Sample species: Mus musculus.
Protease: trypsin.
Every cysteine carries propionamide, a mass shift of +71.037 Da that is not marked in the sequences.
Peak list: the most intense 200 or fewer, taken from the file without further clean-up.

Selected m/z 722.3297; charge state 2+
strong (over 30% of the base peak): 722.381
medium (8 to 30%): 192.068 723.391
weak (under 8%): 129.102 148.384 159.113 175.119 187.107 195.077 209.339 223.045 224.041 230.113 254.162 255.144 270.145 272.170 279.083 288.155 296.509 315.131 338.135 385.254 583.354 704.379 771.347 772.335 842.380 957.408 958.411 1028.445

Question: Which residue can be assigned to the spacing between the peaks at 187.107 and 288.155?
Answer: It works out to 101.048, which fits threonine (T) (residue mass 101.048).

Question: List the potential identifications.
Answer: SVTQADAGTYTCR
Chance of being right: 0.99

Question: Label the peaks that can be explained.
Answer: 159.113 a2, 175.119 y1, 187.107 b2, 230.113 int AGT, 270.145 b3-H2O, 288.155 b3, 315.131 int QAD, 771.347 y6, 842.380 y7, 957.408 y8, 958.411 y8 iso1, 1028.445 y9

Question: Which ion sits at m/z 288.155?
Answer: m/z 288.155 represents b3, namely the first 3 residues (SVT), charge 1+.